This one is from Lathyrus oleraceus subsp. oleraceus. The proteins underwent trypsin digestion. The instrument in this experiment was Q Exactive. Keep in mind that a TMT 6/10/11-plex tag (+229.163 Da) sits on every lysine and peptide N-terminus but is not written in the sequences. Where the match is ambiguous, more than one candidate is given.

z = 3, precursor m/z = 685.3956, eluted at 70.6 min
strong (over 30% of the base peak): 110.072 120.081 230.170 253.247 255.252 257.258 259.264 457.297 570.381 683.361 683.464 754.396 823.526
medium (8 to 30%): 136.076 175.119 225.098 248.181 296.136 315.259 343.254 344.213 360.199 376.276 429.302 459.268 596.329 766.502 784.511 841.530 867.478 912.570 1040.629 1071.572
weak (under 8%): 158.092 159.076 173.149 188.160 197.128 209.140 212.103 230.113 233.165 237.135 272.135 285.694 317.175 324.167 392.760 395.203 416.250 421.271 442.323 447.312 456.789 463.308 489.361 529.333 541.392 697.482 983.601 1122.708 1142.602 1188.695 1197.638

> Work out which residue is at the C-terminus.
Arginine, written R.

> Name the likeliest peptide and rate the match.
NILITGAAGFIASHVANR
Certainty: 99%

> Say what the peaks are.
y1 = 175.12, y3 = 360.20, y4 = 459.27, y5 = 596.33, y6 = 683.36, y7 = 754.40, y8 = 867.48, y10 = 1071.57, y11 = 1142.60, b1 = 344.21, b2 = 457.30, b3 = 570.38, b4 = 683.46, b5 = 784.51, b6 = 841.53, b7 = 912.57, b8 = 983.60, b9 = 1040.63, y1-NH3 = 158.09, y2-NH3 = 272.14, b5-H2O = 766.50, b6-H2O = 823.53, a2 = 429.30, internal TG = 159.08, internal HV-CO = 209.14, internal TGA-H2O = 212.10, internal SH = 225.10, internal TGA = 230.11, internal HV = 237.14, internal ASH = 296.14, internal SHV = 324.17, internal ASHV = 395.20, immonium H = 110.07, immonium F = 120.08, intact tag = 230.17

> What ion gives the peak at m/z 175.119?
That peak, m/z 175.119, is y1: the last residue (R), charge 1+.